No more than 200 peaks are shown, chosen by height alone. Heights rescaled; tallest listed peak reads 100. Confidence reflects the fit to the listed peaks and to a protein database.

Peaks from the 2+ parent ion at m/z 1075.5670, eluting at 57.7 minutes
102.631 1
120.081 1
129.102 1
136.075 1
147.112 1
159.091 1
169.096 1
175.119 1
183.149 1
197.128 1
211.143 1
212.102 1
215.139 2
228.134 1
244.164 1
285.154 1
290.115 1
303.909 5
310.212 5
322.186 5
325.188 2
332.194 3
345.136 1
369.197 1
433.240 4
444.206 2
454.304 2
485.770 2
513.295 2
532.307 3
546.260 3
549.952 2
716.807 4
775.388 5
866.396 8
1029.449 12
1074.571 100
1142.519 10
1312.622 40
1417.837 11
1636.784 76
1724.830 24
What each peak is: 175.119 y1 +R, 322.186 y2 +F, 866.396 y8, 1029.449 y9 +Y, 1142.519 y10 +I, 1312.622 y12 +GL, 1636.784 y15 +PNI, 215.139 b2 +IT, 197.128 b2-H2O, 310.212 b3-H2O, 212.102 internal PN, 228.134 internal NI, 285.154 internal NIG, 325.188 internal PNI, 120.081 F immonium, 136.075 Y immonium
Shortlist: {"ITLVSPNIGLIYSGMGPDFR": "90%"}
Modifications: none; Molecular formula: C98H156N24O28S; Precursor error: -2.2 ppm; Matched intensity: 48%; Order taken from the database: I1-T2, L3-S5, P6-I8, G9-L10, S13-D18

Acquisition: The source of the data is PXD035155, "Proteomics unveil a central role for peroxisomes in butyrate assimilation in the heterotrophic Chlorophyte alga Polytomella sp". The sample originates from Polytomella sp. SAG 198.80. Enzyme used for proteolysis: trypsin. MS used: Q Exactive HF.